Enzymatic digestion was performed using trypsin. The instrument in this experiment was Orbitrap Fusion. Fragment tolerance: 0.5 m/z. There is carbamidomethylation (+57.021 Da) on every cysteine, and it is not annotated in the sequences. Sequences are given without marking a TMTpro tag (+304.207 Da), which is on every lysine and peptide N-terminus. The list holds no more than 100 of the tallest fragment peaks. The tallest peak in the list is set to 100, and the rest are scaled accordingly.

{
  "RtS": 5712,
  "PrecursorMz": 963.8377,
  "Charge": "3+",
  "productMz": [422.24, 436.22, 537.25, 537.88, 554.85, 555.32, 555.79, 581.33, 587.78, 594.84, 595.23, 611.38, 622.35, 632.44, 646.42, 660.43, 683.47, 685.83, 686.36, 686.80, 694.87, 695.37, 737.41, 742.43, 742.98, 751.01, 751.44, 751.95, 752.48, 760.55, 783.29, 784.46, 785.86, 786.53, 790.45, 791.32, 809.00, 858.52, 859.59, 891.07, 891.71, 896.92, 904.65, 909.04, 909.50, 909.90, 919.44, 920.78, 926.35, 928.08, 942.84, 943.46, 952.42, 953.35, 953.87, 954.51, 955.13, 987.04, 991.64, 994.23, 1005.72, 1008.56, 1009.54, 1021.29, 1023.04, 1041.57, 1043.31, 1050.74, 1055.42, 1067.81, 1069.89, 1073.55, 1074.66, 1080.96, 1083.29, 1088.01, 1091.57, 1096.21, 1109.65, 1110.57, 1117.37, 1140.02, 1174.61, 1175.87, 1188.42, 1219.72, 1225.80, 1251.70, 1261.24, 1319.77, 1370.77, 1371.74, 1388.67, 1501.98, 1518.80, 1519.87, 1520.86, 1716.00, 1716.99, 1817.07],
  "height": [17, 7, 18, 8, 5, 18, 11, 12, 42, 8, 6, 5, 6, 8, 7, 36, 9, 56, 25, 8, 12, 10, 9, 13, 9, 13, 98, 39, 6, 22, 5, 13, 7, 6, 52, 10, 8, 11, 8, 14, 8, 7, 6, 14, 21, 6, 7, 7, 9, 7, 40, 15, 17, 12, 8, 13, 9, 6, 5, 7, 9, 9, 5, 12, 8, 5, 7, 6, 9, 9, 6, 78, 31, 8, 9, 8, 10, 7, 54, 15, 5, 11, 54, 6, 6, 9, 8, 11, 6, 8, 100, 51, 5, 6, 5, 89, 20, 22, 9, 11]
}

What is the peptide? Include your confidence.
DIVM(ox)TQTPLSLPVTPGEPASISCR
Reliability: 99%

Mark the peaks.
  422.24 y3
  587.78 y11^2
  622.35 y5
  632.44 b3
  660.43 b9^2
  685.83 y13^2
  742.43 y14^2
  785.86 y15^2
  790.45 y7
  791.32 y7+i
  809.00 b12^2
  858.52 b13^2
  891.07 y17^2
  909.50 b14^2
  919.44 y8
  991.64 b6-17
  1005.72 y19^2
  1008.56 b6
  1009.54 b6+i
  1041.57 b17-18^2
  1050.74 b17^2
  1073.55 y10
  1074.66 y10+i
  1091.57 b7-18
  1109.65 b7
  1110.57 b7+i
  1174.61 y11
  1225.80 b21-18^2
  1319.77 b9
  1370.77 y13
  1371.74 y13+i
  1519.87 b11
  1520.86 b11+i
  1716.00 b13
  1716.99 b13+i
  1817.07 b14

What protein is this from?
Ig-like domain-containing protein (F6UNH0), residues 21 to 44; number of other genes with the same peptide: 17.

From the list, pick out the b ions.
b3, b6, b7, b9, b11, b12, b13, b14 and b17.